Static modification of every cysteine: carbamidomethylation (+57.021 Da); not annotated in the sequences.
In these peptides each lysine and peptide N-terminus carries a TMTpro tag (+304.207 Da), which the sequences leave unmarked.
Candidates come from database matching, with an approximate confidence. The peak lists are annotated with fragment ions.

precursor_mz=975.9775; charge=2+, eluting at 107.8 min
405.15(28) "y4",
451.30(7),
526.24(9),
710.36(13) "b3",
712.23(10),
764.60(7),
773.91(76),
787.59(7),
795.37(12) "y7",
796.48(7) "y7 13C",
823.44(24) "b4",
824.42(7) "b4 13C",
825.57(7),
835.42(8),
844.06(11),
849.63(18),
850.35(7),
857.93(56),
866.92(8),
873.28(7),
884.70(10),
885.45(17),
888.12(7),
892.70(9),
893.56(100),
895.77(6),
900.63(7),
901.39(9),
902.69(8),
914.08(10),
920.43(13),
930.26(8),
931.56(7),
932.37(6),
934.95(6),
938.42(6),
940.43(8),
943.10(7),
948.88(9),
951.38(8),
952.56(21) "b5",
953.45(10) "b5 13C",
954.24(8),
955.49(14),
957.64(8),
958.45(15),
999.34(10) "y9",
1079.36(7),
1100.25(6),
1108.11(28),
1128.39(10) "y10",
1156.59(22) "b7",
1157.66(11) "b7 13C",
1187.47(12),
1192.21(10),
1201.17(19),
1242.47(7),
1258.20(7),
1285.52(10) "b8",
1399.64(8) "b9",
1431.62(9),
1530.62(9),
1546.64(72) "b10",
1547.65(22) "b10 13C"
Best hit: EYIIEGFENM(+15.99)PAAF (almost certain, 99%)
Mods: oxidation on M10
Formula: C84[13C]7H132N16[15N]2O27S
Precursor error: -0.1 ppm
Explained intensity: 30%
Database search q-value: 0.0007
Protein match: Prostaglandin reductase 1 (PTGR1, Q14914)
Position in protein: 300-313
Protein's organism: Homo sapiens

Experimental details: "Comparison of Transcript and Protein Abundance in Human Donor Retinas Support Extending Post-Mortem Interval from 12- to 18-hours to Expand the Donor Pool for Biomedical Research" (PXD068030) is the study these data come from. Source organism: Homo sapiens. Conditions of this sample: material: retina (macular punch inferior to fovea); mixed in multiplex: post-mortem interval 12 h and 18 h, 7 donors; fraction: high pH fraction 24% acetonitrile. Peptides were generated by digestion with trypsin. Spectra were acquired by CID fragmentation; the instrument was Orbitrap Eclipse. Fragment masses are of low resolution, good to about 0.5 m/z.